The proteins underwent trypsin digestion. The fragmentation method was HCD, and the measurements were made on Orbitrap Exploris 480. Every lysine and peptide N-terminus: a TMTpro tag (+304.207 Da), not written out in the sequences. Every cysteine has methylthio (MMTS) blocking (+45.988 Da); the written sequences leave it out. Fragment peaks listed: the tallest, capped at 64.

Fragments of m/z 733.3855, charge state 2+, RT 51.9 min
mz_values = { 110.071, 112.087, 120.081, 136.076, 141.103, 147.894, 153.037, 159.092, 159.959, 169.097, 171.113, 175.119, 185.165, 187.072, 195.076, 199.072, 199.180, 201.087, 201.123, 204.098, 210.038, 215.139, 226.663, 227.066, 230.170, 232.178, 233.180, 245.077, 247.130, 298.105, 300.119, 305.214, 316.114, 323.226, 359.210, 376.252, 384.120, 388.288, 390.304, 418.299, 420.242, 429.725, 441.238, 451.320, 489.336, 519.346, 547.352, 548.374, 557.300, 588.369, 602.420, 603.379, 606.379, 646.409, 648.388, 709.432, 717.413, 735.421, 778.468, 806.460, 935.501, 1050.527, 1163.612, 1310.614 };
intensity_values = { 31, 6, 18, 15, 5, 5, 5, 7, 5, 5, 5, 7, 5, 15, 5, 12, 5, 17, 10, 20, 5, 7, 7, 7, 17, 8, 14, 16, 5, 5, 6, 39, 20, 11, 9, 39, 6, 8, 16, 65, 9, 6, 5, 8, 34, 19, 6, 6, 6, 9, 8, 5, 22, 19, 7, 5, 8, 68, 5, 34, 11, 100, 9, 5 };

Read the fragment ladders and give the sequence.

Neutral mass 1464.756 Da (precursor m/z 733.3855, 2+).

b series from the N-terminal end, starting value H+ (1.007):
b1 418.299: +417.292 = L/I with the terminal +304.21
b2 519.346: +101.047 = T
b3 606.379: +87.033 = S
b4 735.421: +129.042 = E
b5 806.460: +71.039 = A
b6 935.501: +129.041 = E
b7 1050.527: +115.026 = D
b8 1163.612: +113.085 = L/I
What is left from the last b ion to MH+ less water: 284.14 = a gap consistent with F + H, or Q + R

Reading, N- to C-terminus: LTSEAEDL[284.14] (unresolved stretches are given as masses). L is written for L/I.

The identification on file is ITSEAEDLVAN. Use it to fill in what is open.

284.14 Da is VAN, whose residues add up to 284.148.
Total: 1464.763 Da calculated, 1464.756 Da from the precursor.

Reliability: 99%
What each peak is:
int VA	171.11
y2-17	187.07
int EA	201.09
y2	204.10
int ED-18	227.07
int ED	245.08
int AED-18	298.11
whole tag	305.21
int AED	316.11
a1	390.30
b1	418.30
b2	519.35
b3-18	588.37
b3	606.38
b4-18	717.41
b4	735.42
a5	778.47
b5	806.46
b6	935.50
b7	1050.53
b8	1163.61